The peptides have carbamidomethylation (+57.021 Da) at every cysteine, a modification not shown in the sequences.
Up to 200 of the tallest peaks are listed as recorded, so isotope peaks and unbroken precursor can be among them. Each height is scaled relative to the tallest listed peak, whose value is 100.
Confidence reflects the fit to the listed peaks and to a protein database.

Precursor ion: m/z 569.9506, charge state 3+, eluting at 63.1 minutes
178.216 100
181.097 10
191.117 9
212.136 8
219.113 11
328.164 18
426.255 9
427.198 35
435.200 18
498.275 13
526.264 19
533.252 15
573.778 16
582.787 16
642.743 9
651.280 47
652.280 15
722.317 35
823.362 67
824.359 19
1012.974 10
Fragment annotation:
| m/z | ion |
|---|---|
| 435.200 | y3 +MER |
| 651.280 | y5 +SE |
| 722.317 | y6 +A |
| 823.362 | y7 +T |
| 533.252 | y8++ +K(+114.04) |
| 582.787 | y9++ +V |
| 573.778 | y9-H2O++ |
| 427.198 | b4-H2O |
| 526.264 | b5-H2O |
| 191.117 | internal-FA-CO |
| 219.113 | internal-FA |
| 652.280 | y5 iso1 |
| 824.359 | y7 iso1 |
Top hit: EPFAVVK(+114.04)TASEMER [good]
PTMs: a diglycine remnant of ubiquitin on K7; Formula: C73H118N20O25S; Calculated mass: 1706.8298 Da; Precursor error: +0.1 ppm; Explained intensity: 64%; Protein's organism: Homo sapiens

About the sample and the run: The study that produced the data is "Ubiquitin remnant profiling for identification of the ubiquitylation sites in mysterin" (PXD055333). The sample was obtained from Homo sapiens. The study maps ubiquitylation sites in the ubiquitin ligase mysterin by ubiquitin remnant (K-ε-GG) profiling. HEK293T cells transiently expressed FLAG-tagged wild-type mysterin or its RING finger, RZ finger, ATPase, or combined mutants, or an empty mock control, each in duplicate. Proteolytic enzyme: trypsin. The fragmentation method was HCD, and the measurements were made on Orbitrap Fusion Lumos.